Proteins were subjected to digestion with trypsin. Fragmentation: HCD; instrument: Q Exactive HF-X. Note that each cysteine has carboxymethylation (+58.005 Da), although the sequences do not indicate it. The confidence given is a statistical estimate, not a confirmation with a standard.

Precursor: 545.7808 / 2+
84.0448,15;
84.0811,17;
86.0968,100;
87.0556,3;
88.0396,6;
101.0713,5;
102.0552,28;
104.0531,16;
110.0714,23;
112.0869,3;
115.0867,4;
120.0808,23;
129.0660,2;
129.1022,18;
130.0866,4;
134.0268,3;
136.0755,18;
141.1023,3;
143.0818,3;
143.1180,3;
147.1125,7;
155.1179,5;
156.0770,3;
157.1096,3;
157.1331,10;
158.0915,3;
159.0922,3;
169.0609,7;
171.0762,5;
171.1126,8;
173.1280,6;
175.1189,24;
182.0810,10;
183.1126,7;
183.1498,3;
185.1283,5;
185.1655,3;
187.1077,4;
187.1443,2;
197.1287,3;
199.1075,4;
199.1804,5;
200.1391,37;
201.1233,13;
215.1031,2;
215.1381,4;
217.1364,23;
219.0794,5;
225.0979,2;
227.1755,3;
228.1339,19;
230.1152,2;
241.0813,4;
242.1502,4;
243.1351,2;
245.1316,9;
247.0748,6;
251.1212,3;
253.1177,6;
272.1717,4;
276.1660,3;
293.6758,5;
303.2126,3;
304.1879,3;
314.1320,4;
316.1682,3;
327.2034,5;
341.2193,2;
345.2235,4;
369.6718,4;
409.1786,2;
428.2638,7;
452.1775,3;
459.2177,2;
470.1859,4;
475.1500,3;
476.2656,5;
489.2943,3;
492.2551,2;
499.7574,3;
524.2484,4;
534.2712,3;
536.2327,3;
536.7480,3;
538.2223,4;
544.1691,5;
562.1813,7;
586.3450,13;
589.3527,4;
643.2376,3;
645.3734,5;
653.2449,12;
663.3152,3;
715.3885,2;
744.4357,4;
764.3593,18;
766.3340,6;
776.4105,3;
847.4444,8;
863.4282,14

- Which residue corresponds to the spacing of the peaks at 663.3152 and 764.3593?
  The match is threonine (T): gap 101.0441, residue mass 101.0477.

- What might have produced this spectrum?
  NLVTEEVMR
Certainty: 99%

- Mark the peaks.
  [(84.0448, "immonium E-H2O"), (86.0968, "immonium L/I"), (87.0556, "a1"), (102.0552, "immonium E"), (104.0531, "immonium M"), (112.0869, "immonium R-NH3"), (157.1096, "y1-H2O"), (158.0915, "y1-NH3"), (175.1189, "y1"), (200.1391, "a2"), (228.1339, "b2"), (327.2034, "b3"), (534.2712, "y4"), (663.3152, "y5"), (764.3593, "y6"), (863.4282, "y7")]

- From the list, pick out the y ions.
  y1, y4, y5, y6 and y7.

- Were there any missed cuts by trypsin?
  There are none.